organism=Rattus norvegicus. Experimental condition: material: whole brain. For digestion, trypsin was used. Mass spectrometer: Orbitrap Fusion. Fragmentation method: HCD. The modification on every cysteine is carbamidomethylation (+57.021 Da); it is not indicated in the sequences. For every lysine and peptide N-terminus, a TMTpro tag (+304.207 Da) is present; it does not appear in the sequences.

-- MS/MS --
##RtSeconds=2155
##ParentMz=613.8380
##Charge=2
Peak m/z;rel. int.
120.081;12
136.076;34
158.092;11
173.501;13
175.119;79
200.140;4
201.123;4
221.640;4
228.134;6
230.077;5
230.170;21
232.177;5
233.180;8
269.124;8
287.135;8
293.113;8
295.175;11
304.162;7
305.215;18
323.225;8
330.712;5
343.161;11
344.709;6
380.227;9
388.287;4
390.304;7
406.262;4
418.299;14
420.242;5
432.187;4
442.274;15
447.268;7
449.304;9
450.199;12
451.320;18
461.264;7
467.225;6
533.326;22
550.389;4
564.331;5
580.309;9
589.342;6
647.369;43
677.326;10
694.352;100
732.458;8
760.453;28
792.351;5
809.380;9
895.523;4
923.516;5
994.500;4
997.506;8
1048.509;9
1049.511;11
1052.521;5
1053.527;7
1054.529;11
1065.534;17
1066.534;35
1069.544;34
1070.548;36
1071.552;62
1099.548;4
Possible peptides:
1) IDNLYER [very high, 99%]
Theoretical neutral mass: 1225.6627 Da
Matched intensity: 52%
Bond coverage: 6 of 6
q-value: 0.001
Protein: SLIT-ROBO Rho GTPase-activating protein 1 (Srgap1, F1M287)
Residues: 606-612
Order not shown by the fragments: none
Explained peaks: 694.35: y5, 175.12: y1, 647.37: b3, 136.08: immonium Y, 760.45: b4, 533.33: b2, 305.22: cleaved tag, 418.30: b1, 450.20: y3-NH3, 343.16: internal-DNL, 158.09: y1-NH3, 677.33: y5-NH3, 809.38: y6, 580.31: y4, 287.14: y2-NH3, 732.46: a4, 293.11: internal-YE, 304.16: y2, 390.30: a1, 467.23: y3, 228.13: internal-NL, 923.52: b5, 792.35: y6-NH3, 230.08: internal-DN, 200.14: internal-NL-CO, 895.52: a5